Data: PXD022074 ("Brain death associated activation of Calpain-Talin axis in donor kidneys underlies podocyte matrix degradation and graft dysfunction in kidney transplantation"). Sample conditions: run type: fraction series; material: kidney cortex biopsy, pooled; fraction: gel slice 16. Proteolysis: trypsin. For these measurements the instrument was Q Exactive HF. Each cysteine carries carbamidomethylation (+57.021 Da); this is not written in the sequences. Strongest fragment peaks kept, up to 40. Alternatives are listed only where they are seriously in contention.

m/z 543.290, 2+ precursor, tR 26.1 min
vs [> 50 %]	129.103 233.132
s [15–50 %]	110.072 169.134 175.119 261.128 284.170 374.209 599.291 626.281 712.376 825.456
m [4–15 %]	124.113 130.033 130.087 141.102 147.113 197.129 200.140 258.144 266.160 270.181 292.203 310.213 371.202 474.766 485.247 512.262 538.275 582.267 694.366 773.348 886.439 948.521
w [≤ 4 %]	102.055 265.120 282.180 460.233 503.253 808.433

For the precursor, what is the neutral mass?
A neutral mass of 1084.565 Da follows from (m/z − 1.00728) × 2.

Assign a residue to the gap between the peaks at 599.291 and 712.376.
Gap: 113.085 | Match: leucine or isoleucine (L/I) | Residue mass: 113.084

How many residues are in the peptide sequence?
A total of 9 residues.

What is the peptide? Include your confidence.
M[Oxidation]ILLNNSHK (prob. 0.99)

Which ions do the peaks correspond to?
y1 at 147.11 | y2 at 284.17 | y3 at 371.20 | y4 at 485.25 | y5 at 599.29 | y6 at 712.38 | y7 at 825.46 | b2 at 261.13 | b3 at 374.21 | y1-H2O at 129.10 | y1-NH3 at 130.09 | y2-H2O at 266.16 | y5-NH3 at 582.27 | y6-H2O at 694.37 | y7-NH3 at 808.43 | b2-CH4SO at 197.13 | b3-CH4SO at 310.21 | a2 at 233.13 | Imm-H at 110.07

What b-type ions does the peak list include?
b2 and b3.

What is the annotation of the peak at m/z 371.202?
The annotation at m/z 371.202 is y3, which stands for the last 3 residues (SHK), charge 1+.